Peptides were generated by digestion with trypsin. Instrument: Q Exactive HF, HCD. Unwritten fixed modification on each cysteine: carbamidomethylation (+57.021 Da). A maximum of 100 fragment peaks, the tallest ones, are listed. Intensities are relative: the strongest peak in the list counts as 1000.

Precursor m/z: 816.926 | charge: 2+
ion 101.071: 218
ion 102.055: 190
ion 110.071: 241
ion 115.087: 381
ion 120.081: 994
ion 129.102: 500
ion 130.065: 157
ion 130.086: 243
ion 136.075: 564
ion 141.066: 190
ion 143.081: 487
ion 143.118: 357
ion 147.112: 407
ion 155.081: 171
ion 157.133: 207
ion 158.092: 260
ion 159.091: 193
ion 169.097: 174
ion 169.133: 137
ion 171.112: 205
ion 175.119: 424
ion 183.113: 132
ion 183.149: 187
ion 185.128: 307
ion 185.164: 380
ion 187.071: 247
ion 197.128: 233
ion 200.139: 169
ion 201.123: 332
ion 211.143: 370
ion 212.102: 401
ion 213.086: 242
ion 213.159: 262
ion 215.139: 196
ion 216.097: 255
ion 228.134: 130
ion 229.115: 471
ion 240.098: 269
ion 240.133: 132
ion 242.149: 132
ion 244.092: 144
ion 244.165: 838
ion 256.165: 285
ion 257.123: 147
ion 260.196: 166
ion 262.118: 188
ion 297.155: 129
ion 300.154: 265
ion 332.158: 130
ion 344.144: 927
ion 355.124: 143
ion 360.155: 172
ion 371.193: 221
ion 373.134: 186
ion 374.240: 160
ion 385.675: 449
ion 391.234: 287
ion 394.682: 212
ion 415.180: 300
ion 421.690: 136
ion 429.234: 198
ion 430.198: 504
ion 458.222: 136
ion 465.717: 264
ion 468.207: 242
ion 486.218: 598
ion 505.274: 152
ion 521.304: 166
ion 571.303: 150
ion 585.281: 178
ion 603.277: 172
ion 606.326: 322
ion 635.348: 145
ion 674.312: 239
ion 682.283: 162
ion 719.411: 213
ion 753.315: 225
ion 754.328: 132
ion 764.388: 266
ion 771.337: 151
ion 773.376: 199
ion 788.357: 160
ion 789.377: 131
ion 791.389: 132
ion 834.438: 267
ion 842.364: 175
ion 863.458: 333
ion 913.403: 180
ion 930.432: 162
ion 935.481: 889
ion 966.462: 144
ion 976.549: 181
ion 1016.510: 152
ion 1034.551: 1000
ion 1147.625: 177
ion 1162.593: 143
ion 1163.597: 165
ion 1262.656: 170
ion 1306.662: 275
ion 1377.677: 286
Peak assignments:
147.112 → y1 +K
244.165 → y2 +P
391.234 → y3 +F
505.274 → y4 +N
606.326 → y5 +T
719.411 → y6 +I
834.438 → y7 +D
935.481 → y8 +T
1034.551 → y9 +V
1147.625 → y10 +I
1262.656 → y11 +D
1377.677 → y12 +D
143.081 → b2 +AA
256.165 → b3 +I
371.193 → b4 +D
486.218 → b5 +D
129.102 → y1-H2O
130.086 → y1-NH3
468.207 → b5-H2O
115.087 → a2
458.222 → a5
300.154 → internal AID
344.144 → internal IDD
415.180 → internal AIDD
429.234 → internal DIVT
120.081 → Imm-F
Proposed peptide: AAIDDIVTDITNFPK
Estimated confidence: 99%
Theoretical neutral mass: 1631.8407 Da
Share of listed intensity explained: 40%
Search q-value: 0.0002
Neutral mass: 1631.837 Da
Residues the ladder does not order: none